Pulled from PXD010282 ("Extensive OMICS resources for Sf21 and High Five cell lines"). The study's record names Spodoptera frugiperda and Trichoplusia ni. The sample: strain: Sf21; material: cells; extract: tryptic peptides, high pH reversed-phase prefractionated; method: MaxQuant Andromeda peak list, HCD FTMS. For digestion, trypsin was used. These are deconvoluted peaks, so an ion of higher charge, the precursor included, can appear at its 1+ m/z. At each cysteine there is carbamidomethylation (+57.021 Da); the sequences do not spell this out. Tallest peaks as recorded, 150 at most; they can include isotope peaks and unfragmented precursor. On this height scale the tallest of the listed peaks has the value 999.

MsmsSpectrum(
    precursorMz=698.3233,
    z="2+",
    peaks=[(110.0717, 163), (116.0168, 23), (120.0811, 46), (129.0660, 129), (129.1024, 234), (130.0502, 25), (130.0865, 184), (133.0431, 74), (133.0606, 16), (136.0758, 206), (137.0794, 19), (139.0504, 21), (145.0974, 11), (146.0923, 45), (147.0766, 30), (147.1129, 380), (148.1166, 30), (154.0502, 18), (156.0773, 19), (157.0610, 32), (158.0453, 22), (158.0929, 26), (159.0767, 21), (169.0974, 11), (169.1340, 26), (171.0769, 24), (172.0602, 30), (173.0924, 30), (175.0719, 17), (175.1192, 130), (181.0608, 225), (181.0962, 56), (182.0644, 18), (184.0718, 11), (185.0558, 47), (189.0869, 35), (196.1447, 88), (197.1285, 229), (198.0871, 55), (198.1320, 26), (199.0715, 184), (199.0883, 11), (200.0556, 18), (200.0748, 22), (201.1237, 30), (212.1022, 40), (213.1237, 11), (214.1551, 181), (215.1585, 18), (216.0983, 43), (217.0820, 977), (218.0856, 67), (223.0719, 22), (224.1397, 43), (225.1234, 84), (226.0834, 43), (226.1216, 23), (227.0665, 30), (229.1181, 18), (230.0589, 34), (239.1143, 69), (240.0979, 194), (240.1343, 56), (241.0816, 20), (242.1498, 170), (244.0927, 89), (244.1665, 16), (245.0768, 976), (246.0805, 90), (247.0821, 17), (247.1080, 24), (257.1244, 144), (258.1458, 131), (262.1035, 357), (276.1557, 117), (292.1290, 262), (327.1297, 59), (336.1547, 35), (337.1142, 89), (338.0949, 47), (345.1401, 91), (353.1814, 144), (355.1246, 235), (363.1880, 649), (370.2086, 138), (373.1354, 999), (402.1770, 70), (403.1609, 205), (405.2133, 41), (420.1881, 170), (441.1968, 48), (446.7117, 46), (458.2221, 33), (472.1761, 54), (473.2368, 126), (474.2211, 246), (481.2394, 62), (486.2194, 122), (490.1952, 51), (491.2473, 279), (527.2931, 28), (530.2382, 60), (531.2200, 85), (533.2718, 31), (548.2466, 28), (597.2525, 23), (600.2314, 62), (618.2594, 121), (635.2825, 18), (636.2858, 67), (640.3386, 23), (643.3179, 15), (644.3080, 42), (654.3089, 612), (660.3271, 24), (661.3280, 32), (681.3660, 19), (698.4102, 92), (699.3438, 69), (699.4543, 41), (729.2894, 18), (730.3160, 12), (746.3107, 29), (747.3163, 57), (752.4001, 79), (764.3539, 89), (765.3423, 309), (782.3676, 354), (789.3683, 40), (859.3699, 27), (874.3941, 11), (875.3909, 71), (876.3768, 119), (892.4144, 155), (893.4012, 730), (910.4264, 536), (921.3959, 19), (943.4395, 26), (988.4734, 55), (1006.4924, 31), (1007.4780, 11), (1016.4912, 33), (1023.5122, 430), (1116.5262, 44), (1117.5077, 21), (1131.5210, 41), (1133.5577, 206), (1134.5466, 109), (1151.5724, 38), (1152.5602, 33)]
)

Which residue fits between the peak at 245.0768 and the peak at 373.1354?
The match is glutamine (Q): gap 128.0586, residue mass 128.0586.

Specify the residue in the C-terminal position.
That is lysine (K).

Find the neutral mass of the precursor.
1394.632 Da, calculated as (m/z − 1.00728) × 2.

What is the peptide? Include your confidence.
1. DEQIQQYQSEK	99%

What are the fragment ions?
y1-H2O 129.1024 | y1-NH3 130.0865 | imm. Y 136.0758 | imm. Y isotope 137.0794 | y1 147.1129 | y1 isotope 148.1166 | internal QS-H2O 198.0871 | internal QS-H2O isotope 199.0883 | internal QI-CO 214.1551 | internal QI-CO isotope 215.1585 | internal QS 216.0983 | a2 217.0820 | a2 isotope 218.0856 | b2-H2O 227.0665 | internal QI 242.1498 | b2 245.0768 | b2 isotope 246.0805 | b2 2nd isotope 247.0821 | internal QQ 257.1244 | y2-H2O 258.1458 | y2 276.1557 | internal QY 292.1290 | a3 345.1401 | b3-H2O 355.1246 | y3 363.1880 | internal QIQ 370.2086 | b3 373.1354 | internal QQY 420.1881 | y7-H2O++ 446.7117 | a4 458.2221 | y4-H2O 473.2368 | y4-NH3 474.2211 | b4 486.2194 | y4 491.2473 | internal IQQY 533.2718 | internal QQYQ 548.2466 | b5-NH3 597.2525 | y5 654.3089 | y6-H2O 764.3539 | y6-NH3 765.3423 | y6 782.3676 | y7-H2O 892.4144 | y7-NH3 893.4012 | y7 910.4264 | y8-NH3 1006.4924 | y8 1023.5122 | y9-H2O 1133.5577 | y9-NH3 1134.5466 | y9 1151.5724

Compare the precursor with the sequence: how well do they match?
By calculation the m/z is 698.3230, which means an error of +0.5 ppm.

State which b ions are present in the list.
b2, b3 and b4.

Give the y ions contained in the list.
y1, y2, y3, y4, y5, y6, y7, y8 and y9.

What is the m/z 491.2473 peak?
The annotation at m/z 491.2473 is y4, which stands for the last 4 residues (QSEK), charge 1+.